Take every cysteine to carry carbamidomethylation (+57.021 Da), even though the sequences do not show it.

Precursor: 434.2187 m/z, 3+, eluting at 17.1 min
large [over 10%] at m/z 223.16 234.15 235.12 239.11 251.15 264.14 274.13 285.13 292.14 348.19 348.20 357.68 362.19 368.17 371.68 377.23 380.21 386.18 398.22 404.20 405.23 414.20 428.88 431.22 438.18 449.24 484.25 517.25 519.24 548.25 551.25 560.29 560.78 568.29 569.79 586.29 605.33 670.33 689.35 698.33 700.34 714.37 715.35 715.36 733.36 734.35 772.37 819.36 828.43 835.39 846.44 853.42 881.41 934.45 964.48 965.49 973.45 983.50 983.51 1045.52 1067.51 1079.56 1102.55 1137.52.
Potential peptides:
1. YGPHIFHTNSK | 99%
Mods: none; Molecular formula: C60H85N17O16; Mass error: -1.3 ppm; Intensity explained: 56%; Bonds covered: 7 of 10; Protein match: UDP-galactopyranose mutase (CCNA_00465, A0A0H3C4Q9); Position in protein: 60-70; Organism: Caulobacter vibrioides; Measured neutral mass: 1299.634 Da; Stretches of unproven order: Y1-P3, S10-K11
Peak identities: {"y7": 846.44, "b5": 568.29, "y6": 733.36, "y4": 449.24, "y8": 983.51, "y5": 586.29, "y3": 348.19, "int GPH": 292.14, "b6": 715.35, "y5-NH3²⁺": 285.13, "y2": 234.15, "y8-H2O": 965.49, "b10-NH3": 1137.52, "int PH": 235.12, "int HI": 251.15, "int PHI": 348.20, "y7-H2O": 828.43, "int GPHI": 405.23, "int HI-CO": 223.16, "b9": 1067.51, "y10-NH3²⁺": 560.78, "int HT": 239.11, "y4-H2O": 431.22, "int FHT": 386.18, "int FHT-H2O": 368.17, "y10-H2O²⁺": 560.29}

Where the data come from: The sample was taken from Caulobacter vibrioides NA1000. Experimental condition: strain: NA1000; medium: PYE. Proteolysis: trypsin. What were the spectra measured on? timsTOF Pro.